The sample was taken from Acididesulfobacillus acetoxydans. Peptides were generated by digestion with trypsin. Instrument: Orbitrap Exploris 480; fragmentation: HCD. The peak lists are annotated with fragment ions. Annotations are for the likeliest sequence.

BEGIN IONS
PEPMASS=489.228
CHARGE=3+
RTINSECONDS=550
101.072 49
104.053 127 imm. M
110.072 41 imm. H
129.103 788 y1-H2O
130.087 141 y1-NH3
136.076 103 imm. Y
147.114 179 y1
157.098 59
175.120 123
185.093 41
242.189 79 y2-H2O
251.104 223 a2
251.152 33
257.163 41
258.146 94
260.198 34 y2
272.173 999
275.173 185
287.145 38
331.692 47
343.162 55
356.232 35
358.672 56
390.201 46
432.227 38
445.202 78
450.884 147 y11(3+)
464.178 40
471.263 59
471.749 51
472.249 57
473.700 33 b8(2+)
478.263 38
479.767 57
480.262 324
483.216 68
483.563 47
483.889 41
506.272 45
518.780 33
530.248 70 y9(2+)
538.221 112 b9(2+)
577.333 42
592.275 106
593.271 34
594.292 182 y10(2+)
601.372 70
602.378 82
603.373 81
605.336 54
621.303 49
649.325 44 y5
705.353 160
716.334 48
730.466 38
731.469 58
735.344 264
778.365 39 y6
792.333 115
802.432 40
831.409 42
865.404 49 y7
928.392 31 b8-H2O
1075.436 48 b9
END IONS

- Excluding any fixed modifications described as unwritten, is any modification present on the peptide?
  No modifications to list.

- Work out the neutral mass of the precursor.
  Multiplying (m/z − 1.00728) by 3 gives a neutral mass of 1464.662 Da.

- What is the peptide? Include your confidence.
  DYKGHSEEEMIK
Estimated confidence: 0.99